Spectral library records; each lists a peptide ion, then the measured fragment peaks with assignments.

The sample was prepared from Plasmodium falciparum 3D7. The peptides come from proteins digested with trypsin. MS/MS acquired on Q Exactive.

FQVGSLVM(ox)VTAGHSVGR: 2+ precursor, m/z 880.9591
276.135 / 100 b2
966.513 / 52 y10-64
1322.720 / 41 y14-64
784.406 / 41 y8
1030.511 / 39 y10
1065.581 / 37 y11-64
165.102 / 37
883.476 / 31 y9
1421.788 / 29 y15-64
136.076 / 29
1129.581 / 28 y11
129.103 / 28
1386.719 / 26 y14
1485.787 / 24 y15
612.322 / 23 y6
683.358 / 23 y7
201.124 / 20 int(SL)
259.108 / 20 b2-17
1178.665 / 18 y12-64
418.242 / 17 y4
159.092 / 16
147.113 / 16
173.129 / 15 int(SL-28)
232.141 / 14 y2
175.119 / 13 y1
1265.696 / 12 y13-64
286.104 / 12
240.134 / 11 int(GSL-18)
237.124 / 10
375.203 / 10 b3
555.300 / 10 y5
357.213 / 9 int(VGSL)
130.087 / 9
143.082 / 9
244.129 / 8 int(VGS)
187.144 / 8
258.145 / 8 int(GSL)
1242.664 / 8 y12
228.135 / 8 int(QV)
226.119 / 7 int(VGS-18)
1329.698 / 7 y13
331.209 / 7 y3
157.061 / 7
258.109 / 7
240.098 / 7
246.181 / 7
211.144 / 6
339.203 / 6
337.151 / 6
242.082 / 6
215.139 / 6
268.093 / 6
219.080 / 5
200.139 / 5 int(QV-28)
171.077 / 5
344.197 / 5
314.208 / 5
175.072 / 5
939.490 / 5
130.065 / 5
1696.917 / 5
329.219 / 5
450.235 / 5
183.150 / 5
Match confidence: almost certain

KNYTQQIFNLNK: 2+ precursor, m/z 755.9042
129.102 / 100 y1-18
120.081 / 41 imm(F)
136.076 / 41 imm(Y)
110.071 / 34
147.113 / 29 y1
226.119 / 27 b2-17
130.086 / 19 y1-17
261.156 / 18 y2
159.092 / 17
175.119 / 12
228.134 / 10 int(NL)
200.139 / 9 int(NL-28)
258.145 / 9
209.092 / 9
202.082 / 8
221.128 / 8
488.283 / 8 y4
635.353 / 8 y5
262.118 / 8 int(FN)
243.145 / 8 b2
130.065 / 7
748.433 / 7 y6
430.229 / 6 y7-17^2+
1268.666 / 6 y10
374.240 / 6 y3
157.061 / 6
115.051 / 6
278.113 / 5 int(NY)
198.124 / 5
1508.766 / 5
325.187 / 5
185.055 / 5
129.066 / 5
763.370 / 5 b6
244.093 / 4
239.114 / 4
406.207 / 4 b3
1137.560 / 4 b9
191.082 / 4
249.123 / 4
208.108 / 4
229.093 / 4
876.462 / 4 b7
251.150 / 4
171.076 / 4
183.113 / 4
1120.540 / 4 b9-17
223.108 / 4
181.097 / 3
388.198 / 3 b3-18
132.081 / 3
1382.697 / 3 y11
358.172 / 3 int(TQQ)
115.087 / 3
155.081 / 3
157.097 / 3
187.144 / 3
1105.598 / 3 y9
471.256 / 3 y4-17
141.102 / 3
375.203 / 3 int(IFN)
173.129 / 3
288.134 / 3
859.442 / 3 b7-17
Match confidence: almost certain